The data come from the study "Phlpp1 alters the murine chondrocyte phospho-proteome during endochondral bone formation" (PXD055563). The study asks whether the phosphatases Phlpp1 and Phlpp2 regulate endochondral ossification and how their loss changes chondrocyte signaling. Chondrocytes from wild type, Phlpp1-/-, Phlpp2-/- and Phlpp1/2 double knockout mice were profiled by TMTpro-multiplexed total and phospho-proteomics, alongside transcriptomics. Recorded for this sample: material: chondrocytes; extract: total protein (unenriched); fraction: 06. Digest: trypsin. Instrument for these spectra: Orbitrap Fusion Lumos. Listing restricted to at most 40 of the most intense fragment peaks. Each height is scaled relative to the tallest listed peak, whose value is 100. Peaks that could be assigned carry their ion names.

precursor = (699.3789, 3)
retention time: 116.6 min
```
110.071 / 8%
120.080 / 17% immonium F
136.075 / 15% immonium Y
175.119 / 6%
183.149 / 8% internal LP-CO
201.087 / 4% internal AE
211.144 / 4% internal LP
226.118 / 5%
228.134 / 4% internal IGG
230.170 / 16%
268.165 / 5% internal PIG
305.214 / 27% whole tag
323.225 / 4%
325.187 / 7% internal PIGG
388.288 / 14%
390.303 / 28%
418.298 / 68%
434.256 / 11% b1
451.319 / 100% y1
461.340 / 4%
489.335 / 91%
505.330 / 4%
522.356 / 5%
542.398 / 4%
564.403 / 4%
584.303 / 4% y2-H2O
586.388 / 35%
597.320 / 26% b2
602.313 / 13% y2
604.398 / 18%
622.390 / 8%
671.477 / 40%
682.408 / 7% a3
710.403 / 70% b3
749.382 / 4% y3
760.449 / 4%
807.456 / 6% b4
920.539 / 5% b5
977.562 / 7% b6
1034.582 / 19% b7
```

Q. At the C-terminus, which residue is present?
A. Lysine, symbol K.

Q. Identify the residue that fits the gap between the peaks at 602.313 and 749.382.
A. Subtraction gives 147.069, which matches the residue mass of phenylalanine (F) (147.068).

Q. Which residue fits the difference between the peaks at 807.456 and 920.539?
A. Gap of 113.083 observed, consistent with residue mass 113.084 for leucine or isoleucine (L/I).

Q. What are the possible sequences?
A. [TMTpro]-EYLPIGGLAEFC[Trioxidation]K[TMTpro]
Estimated probability: 90%

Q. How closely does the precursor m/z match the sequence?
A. m/z (calc) = 699.3792; error = -0.4 ppm.